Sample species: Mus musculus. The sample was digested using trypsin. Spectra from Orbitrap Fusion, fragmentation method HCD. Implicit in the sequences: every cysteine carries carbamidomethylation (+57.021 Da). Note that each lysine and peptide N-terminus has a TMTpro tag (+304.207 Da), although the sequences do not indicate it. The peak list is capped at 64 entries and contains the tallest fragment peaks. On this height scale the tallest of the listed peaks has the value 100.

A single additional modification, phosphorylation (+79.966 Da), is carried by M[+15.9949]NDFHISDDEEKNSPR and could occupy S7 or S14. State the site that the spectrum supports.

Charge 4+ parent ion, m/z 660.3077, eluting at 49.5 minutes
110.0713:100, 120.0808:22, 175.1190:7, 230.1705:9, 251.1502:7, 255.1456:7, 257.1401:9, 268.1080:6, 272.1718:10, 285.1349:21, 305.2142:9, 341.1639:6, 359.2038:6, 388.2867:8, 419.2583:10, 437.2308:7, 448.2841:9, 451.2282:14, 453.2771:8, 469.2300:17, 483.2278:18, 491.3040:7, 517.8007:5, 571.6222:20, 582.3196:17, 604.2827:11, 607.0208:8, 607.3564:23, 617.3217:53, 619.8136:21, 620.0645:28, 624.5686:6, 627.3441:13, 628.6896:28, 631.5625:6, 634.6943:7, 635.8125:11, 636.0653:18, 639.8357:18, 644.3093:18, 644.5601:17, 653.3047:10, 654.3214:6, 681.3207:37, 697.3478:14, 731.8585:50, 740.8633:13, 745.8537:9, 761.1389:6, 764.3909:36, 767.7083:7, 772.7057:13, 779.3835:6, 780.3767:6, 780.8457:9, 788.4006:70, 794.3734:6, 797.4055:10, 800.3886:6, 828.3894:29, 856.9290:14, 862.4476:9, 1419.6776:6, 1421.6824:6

The evidence from y7(2+) at 582.3196, y8(2+) at 639.8357 and y9(2+) at 697.3478 fits S7 and not S14. Position of the modification: S7. Written out: M[+15.9949]NDFHIS[+79.9663]DDEEKNSPR.

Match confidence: almost certain
Interpreted peaks: 110.0713 -> imm H | 788.4006 -> y11-H3PO4(2+) | 617.3217 -> b3-CH4SO | 731.8585 -> y10-H3PO4(2+) | 681.3207 -> b3 | 764.3909 -> b4-CH4SO | 828.3894 -> b4 | 120.0808 -> imm F | 285.1349 -> int(FH) | 636.0653 -> parent-H3PO4(4+) iso1 | 644.3093 -> parent-CH4SO(4+) | 639.8357 -> y8(2+) | 483.2278 -> b5(2+) | 644.5601 -> parent-CH4SO(4+) iso1 | 582.3196 -> y7(2+) | 697.3478 -> y9(2+) | 856.9290 -> y12-H3PO4(2+) | 604.2827 -> y12(3+) | 635.8125 -> parent-H3PO4(4+) | 272.1718 -> y2 | 653.3047 -> y13(3+) | 305.2142 -> whole tag | 257.1401 -> int(FH-CO) | 780.8457 -> y10(2+) | 453.2771 -> y5(2+) | 255.1456 -> y2-NH3 | 251.1502 -> int(HI) | 175.1190 -> y1 | 800.3886 -> a4 | 359.2038 -> y3 | 517.8007 -> y6(2+)